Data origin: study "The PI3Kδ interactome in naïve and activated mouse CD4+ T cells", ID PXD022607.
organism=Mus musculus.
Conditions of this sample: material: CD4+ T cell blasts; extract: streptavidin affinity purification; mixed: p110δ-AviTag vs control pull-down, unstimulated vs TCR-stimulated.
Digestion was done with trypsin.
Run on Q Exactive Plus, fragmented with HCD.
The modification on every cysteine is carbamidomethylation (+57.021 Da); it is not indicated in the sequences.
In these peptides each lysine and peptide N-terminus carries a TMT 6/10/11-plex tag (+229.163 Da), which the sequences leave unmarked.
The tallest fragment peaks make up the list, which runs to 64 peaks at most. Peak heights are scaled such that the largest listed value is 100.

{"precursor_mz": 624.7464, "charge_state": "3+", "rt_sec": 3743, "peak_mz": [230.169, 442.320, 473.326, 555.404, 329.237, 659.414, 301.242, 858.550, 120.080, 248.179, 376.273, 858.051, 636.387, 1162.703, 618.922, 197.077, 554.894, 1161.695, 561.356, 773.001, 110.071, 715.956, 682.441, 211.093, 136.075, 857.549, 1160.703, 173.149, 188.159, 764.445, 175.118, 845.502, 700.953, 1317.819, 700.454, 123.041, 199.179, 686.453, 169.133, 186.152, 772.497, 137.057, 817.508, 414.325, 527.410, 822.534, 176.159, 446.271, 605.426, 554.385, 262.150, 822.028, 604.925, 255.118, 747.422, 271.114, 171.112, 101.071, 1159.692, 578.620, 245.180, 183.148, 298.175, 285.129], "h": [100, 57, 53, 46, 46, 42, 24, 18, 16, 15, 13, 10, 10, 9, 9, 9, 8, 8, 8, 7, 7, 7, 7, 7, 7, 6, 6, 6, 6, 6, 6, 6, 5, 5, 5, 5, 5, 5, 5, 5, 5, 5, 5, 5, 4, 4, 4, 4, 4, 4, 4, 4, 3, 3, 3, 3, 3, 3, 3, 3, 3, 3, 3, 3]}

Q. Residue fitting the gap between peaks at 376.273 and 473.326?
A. With a residue mass of 97.053, proline (P) matches the gap of 97.053.

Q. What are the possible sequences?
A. VLIPVKQYPK
P(correct): 99%
Alternatives: none

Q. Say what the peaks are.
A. Q immonium (101.07), Y immonium (136.08), tag ion (230.17), a1 (301.24), b1 (329.24), y1 (376.27), a2 (414.33), b2 (442.32), y2 (473.33), a3 (527.41), internal PVK (554.39), b6(2+) (554.89), b3 (555.40), y5(2+) (561.36), b7(2+) (618.92), y3 (636.39), y7(2+) (659.41), internal PVKQ (682.44), b8(2+) (700.45), b8(2+) iso1 (700.95), y8(2+) (715.96), y4-NH3 (747.42), y4 (764.45), y9(2+) (772.50), y9(2+) iso1 (773.00), internal PVKQY (845.50), y7 (1317.82)

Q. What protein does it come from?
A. KH domain-containing, RNA-binding, signal transduction-associated protein 1 (Khdrbs1, Q60749), residues 160 to 169 (other genes whose proteins hold it: 1).

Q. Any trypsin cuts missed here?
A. 1, C-terminal to K6.

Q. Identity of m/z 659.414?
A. m/z 659.414 is due to y7(2+), that is, the last 7 residues (PVKQYPK), charge 2+.